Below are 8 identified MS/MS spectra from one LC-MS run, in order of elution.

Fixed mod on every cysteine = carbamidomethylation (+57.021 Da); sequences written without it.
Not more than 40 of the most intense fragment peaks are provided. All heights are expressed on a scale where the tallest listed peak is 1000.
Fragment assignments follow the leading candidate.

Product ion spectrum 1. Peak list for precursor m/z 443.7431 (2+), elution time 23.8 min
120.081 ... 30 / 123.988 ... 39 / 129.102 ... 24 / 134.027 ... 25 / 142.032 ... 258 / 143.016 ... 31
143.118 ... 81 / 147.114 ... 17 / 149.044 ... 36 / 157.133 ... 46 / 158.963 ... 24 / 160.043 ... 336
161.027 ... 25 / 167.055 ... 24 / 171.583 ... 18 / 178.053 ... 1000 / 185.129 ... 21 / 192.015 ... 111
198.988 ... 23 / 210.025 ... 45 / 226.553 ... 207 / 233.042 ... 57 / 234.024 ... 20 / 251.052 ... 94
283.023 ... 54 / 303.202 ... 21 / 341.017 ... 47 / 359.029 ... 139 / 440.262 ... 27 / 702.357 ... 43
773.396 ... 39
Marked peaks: 147.114 y1, 303.202 y3, 440.262 y4, 702.357 y6, 773.396 y7, 185.129 b2, 129.102 y1-H2O, 157.133 a2, 120.081 Imm-F
Best match: LAFDHGVK
Estimated probability: 0.90
Precursor error: +0.9 ppm

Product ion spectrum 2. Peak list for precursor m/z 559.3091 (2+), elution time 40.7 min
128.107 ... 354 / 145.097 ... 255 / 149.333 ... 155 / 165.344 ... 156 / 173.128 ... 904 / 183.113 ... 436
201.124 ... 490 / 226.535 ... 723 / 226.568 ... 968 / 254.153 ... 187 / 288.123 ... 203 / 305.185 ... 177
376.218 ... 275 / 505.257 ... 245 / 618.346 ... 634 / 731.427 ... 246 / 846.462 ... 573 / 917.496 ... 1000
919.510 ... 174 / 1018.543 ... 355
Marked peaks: 305.185 y3, 376.218 y4, 505.257 y5, 618.346 y6, 731.427 y7, 846.462 y8, 917.496 y9, 1018.543 y10, 201.124 b2, 183.113 b2-H2O, 254.153 b3-H2O, 173.128 a2
Best match: VTADIIEAGTK
Estimated probability: 0.99
Precursor error: +0.9 ppm

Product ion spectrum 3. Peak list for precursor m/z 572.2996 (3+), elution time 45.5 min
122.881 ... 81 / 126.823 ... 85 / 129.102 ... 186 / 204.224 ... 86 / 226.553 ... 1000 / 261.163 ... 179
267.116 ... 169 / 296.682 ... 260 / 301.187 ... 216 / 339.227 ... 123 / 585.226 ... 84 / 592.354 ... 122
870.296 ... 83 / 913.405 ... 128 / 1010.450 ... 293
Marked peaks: 913.405 y7, 1010.450 y8, 261.163 b5(2+), 592.354 b6, 296.682 b6(2+), 129.102 y1-H2O
Best match: KAIAHAIPYDDMLEK
Estimated probability: 0.90
Precursor error: +0.6 ppm

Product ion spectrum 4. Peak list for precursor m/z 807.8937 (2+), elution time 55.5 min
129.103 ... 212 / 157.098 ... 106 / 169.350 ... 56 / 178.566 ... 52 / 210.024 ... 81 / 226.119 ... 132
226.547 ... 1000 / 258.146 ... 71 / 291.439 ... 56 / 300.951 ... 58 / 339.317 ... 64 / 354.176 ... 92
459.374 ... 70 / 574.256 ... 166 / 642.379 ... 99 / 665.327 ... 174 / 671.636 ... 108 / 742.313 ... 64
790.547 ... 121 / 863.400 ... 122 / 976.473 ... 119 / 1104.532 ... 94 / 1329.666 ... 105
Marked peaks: 863.400 y7, 976.473 y8, 1104.532 y9, 1329.666 y11, 665.327 y11(2+), 157.098 b2, 129.103 a2, 258.146 a3, 354.176 internal PQQ
Best match: GVEPQQLCDELAQK
Estimated probability: 0.90
Precursor error: +0.6 ppm

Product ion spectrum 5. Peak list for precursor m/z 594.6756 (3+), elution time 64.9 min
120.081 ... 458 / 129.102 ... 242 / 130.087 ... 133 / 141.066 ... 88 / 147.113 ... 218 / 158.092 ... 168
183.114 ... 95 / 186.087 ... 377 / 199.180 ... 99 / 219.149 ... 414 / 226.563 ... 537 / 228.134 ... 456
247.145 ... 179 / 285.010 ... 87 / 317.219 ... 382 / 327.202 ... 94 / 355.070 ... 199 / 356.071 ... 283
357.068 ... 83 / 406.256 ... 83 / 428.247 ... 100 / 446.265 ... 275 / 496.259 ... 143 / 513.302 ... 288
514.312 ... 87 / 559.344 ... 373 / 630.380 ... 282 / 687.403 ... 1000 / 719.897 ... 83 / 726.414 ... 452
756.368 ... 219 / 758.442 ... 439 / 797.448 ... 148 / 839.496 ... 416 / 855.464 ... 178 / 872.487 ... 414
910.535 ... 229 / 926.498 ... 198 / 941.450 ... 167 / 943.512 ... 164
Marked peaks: 147.113 y1, 317.219 y3, 446.265 y4, 559.344 y5, 630.380 y6, 687.403 y7, 758.442 y8, 872.487 y9, 943.512 y10, 228.134 b2, 327.202 b3, 726.414 b7, 839.496 b8, 910.535 b9, 129.102 y1-H2O, 130.087 y1-NH3, 428.247 y4-H2O, 855.464 y9-NH3, 926.498 y10-NH3, 719.897 y15-NH3(2+), 219.149 b4-H2O(2+), 158.092 internal AN-CO, 186.087 internal AN
Best match: INVKDVGLANAGAIEGLK
Estimated probability: 0.99
Precursor error: +0.2 ppm

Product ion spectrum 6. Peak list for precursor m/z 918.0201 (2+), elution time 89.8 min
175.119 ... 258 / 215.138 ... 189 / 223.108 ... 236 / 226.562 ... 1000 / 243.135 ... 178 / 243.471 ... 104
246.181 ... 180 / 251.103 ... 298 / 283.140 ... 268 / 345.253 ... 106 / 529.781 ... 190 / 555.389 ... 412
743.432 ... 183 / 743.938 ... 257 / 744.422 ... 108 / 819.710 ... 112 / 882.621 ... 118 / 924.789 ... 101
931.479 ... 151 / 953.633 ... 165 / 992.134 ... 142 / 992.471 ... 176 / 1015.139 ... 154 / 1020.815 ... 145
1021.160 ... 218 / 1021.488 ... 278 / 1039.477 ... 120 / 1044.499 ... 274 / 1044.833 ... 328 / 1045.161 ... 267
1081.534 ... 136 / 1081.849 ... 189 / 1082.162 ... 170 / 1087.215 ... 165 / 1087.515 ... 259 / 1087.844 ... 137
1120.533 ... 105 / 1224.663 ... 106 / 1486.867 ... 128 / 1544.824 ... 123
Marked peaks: 246.181 y2, 345.253 y3, 555.389 y5, 953.633 y9, 743.432 y14(2+), 251.103 b2, 223.108 a2, 743.938 y14(2+) 13C
Best match: SYVPGQSYATLIPIVVK
Estimated probability: 0.90
Precursor error: +0.9 ppm

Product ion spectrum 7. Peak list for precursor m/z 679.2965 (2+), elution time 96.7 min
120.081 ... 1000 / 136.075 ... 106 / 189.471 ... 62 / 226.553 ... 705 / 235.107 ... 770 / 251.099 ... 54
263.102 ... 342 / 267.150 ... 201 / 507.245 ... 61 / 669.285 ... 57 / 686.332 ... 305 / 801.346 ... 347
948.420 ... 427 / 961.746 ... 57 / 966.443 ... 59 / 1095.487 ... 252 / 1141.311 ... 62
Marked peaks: 801.346 y6, 948.420 y7, 1095.487 y8, 263.102 b2, 235.107 a2, 120.081 Imm-F, 136.075 Imm-Y
Best match: DFFFDYNSFR
Estimated probability: 0.90
Precursor error: +0.7 ppm

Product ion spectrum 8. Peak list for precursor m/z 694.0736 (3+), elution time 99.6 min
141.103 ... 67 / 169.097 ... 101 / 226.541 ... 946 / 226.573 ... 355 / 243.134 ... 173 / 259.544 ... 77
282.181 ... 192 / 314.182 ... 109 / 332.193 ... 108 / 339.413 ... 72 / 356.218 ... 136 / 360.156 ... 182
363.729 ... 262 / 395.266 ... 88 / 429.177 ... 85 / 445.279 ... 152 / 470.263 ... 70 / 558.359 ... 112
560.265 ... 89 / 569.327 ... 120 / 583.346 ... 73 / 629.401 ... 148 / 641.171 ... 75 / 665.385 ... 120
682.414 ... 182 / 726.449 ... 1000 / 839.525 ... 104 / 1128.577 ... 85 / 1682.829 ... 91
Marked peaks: 332.193 y3, 445.279 y4, 558.359 y5, 629.401 y6, 726.449 y7, 363.729 y7(2+), 839.525 y8, 243.134 b2, 356.218 b3, 569.327 b5, 682.414 b6, 1128.577 b10, 314.182 y3-H2O, 665.385 b6-NH3, 141.103 internal PA-CO, 169.097 internal PA, 282.181 internal IPA, 360.156 internal PFD, 395.266 internal LIPA
Best match: LEIVNLPFDSLIPALLQGK
Estimated probability: 0.99
Precursor error: +0.5 ppm

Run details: The sample derives from Fervidobacterium pennivorans DSM 9078. Experimental condition: strain: DSM 9078; genome: CP003260. Peptides were generated by digestion with trypsin. Source instrument: Orbitrap Exploris 480.